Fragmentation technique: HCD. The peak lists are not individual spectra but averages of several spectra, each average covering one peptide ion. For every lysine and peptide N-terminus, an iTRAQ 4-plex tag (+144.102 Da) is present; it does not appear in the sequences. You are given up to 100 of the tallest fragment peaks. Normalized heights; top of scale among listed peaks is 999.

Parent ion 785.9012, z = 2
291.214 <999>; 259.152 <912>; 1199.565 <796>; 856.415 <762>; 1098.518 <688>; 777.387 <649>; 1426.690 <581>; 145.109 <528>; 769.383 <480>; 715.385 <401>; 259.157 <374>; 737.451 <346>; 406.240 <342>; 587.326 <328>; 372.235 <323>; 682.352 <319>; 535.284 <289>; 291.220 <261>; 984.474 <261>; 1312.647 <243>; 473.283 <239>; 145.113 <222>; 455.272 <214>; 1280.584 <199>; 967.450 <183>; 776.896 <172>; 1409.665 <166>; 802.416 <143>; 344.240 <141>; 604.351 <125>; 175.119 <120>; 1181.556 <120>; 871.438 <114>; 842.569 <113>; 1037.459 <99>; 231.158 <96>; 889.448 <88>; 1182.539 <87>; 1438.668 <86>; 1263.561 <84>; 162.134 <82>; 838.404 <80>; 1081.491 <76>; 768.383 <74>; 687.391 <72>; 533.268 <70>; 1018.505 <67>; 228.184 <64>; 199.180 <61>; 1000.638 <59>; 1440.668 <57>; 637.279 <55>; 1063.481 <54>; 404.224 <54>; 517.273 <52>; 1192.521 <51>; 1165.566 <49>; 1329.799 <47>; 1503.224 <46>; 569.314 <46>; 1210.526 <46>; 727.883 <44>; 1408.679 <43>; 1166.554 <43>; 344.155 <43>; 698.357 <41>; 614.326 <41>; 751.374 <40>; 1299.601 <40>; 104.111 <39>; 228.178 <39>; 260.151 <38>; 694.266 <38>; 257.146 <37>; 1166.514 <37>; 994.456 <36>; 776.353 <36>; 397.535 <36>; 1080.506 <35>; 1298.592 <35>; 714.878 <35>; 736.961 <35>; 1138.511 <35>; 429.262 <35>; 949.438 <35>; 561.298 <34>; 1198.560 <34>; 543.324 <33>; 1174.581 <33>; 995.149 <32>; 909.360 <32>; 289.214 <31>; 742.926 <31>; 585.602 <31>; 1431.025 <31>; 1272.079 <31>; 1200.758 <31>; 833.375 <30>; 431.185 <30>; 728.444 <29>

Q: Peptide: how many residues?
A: It contains 11 residues.

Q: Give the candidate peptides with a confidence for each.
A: NITNQSSFEDK, 0.99

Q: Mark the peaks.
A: 291.214: y1+, 406.240: y2+, 535.284: y3+, 682.352: y4+, 769.383: y5+, 856.415: y6+, 984.474: y7+, 1098.518: y8+, 1199.565: y9+, 1312.647: y10+, 259.152: b1+, 372.235: b2+, 473.283: b3+, 587.326: b4+, 715.385: b5+, 802.416: b6+, 889.448: b7+, 1165.566: b9+, 1280.584: b10+, 517.273: y3-H2O+, 751.374: y5-H2O+, 838.404: y6-H2O+, 967.450: y7-NH3+, 1080.506: y8-H2O+, 1081.491: y8-NH3+, 1181.556: y9-H2O+, 1182.539: y9-NH3+, 455.272: b3-H2O+, 569.314: b4-H2O+, 698.357: b5-NH3+, 871.438: b7-H2O+, 1018.505: b8-H2O+, 1263.561: b10-NH3+, 231.158: a1+, 344.240: a2+, 687.391: a5+, 776.896: precursor-H2O++, 777.387: precursor-NH3++, 344.155: internal TNQ, 431.185: internal TNQS, 145.109: tag ion, 260.151: b1+ 13C, 1166.554: b9+ 13C

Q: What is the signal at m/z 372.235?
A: For m/z 372.235, the assignment is b2+: the first 2 residues (NI), charge 1+.

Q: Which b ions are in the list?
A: b1, b2, b3, b4, b5, b6, b7, b9 and b10.